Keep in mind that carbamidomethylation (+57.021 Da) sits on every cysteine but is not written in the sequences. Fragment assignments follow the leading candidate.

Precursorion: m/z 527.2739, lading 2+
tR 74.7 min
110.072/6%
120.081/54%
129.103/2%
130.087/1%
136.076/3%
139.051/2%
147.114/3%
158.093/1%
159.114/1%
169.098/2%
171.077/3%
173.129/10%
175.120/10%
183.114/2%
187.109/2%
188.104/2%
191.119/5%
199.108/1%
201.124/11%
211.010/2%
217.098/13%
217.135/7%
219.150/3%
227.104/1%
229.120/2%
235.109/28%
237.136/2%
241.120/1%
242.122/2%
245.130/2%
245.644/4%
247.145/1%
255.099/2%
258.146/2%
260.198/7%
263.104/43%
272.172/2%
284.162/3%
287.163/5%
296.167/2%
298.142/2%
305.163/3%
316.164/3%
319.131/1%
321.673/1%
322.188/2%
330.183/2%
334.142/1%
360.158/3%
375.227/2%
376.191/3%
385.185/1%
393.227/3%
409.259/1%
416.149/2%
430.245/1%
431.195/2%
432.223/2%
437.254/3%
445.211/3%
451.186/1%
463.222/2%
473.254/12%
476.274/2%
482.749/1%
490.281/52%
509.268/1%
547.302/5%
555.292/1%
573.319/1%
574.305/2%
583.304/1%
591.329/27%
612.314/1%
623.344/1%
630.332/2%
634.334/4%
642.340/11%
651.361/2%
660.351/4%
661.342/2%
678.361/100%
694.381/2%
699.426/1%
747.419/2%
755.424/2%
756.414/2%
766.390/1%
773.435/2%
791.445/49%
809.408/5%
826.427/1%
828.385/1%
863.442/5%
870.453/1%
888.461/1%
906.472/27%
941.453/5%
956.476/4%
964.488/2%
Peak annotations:
- y1 +R, 175.120
- y2 +F, 322.188
- y3 +A, 393.227
- y4 +P, 490.281
- y4 2+, 245.644
- y5 +T, 591.329
- y5 2+, 296.167
- y6 +S, 678.361
- y7 +I, 791.445
- y8 +N[+0.9840], 906.472
- b2 +FN[+0.9840], 263.104
- b3 +I, 376.191
- b4 +S, 463.222
- y1-NH3, 158.093
- y2-NH3, 305.163
- y4-NH3, 473.254
- y5-H2O, 573.319
- y5-NH3, 574.305
- y5-H2O 2+, 287.163
- y6-H2O, 660.351
- y7-H2O, 773.435
- y8-H2O, 888.461
- b4-H2O, 445.211
- a2, 235.109
- int(PA), 169.098
- int(IS-CO), 173.129
- int(IS-H2O), 183.114
- int(TP), 199.108
- int(IS), 201.124
- int(N[+0.9840]I), 229.120
- imm(F), 120.081
Potential peptides:
  FN[+0.9840]ISTPAFR - firm
Precursor mass error: +3.9 ppm; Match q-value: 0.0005; From protein: Laminin subunit alpha-3 (LAMA3, Q16787); Position in protein: 2727-2735; Order not fixed by the main ion series: none

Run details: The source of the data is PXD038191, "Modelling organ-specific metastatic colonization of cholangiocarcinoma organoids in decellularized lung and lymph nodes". The biological source of the sample is Homo sapiens. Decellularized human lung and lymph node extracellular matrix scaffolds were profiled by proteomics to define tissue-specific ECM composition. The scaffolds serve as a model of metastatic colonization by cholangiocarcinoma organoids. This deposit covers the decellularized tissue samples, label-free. Sample details: material: decellularized lung tissue. Enzyme used for proteolysis: trypsin. Recorded with HCD fragmentation (instrument: Orbitrap Fusion Lumos).